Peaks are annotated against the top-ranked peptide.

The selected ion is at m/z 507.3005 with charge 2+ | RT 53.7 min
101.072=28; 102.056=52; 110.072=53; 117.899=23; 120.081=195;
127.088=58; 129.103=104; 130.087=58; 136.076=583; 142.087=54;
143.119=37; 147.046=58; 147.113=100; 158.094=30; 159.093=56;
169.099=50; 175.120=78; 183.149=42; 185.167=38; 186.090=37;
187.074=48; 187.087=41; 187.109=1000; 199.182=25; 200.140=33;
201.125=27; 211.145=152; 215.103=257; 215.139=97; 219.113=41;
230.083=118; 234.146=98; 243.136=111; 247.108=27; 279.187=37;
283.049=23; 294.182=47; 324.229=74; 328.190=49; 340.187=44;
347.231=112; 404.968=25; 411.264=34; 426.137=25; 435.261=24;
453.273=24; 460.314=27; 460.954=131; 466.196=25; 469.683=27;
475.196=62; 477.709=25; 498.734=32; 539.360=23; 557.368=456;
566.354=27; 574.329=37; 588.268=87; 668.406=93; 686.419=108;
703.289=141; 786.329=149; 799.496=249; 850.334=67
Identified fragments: 147.113 (y_1+ +K), 234.146 (y_2+ +S), 347.231 (y_3+ +L), 460.314 (y_4+ +L), 557.368 (y_5+ +P), 279.187 (y_5++), 799.496 (y_7+ +LE), 215.103 (b_2+ +DV), 328.190 (b_3+ +L), 129.103 (y_1-H2O+), 130.087 (y_1-NH3+), 539.360 (y_5-H2O+), 668.406 (y_6-H2O+), 187.109 (a_2+), 183.149 (int. PL-CO), 201.125 (int. LS), 211.145 (int. PL), 215.139 (int. LE-CO), 243.136 (int. LE), 324.229 (int. PLL), 340.187 (int. LEP), 411.264 (int. PLLS), 453.273 (int. LEPL), 102.056 (imm(E))
Proposed peptide: DVLEPLLSK [99%]
Modifications: none
Monoisotopic mass: 1012.5805 Da
Share of listed intensity explained: 54%
Organism: Saccharomyces cerevisiae
Neutral mass: 1012.586 Da
Residues the ladder does not order: D1-V2

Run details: Sample species: Saccharomyces cerevisiae. Peptides were produced with trypsin as the protease. Ions fragmented via HCD.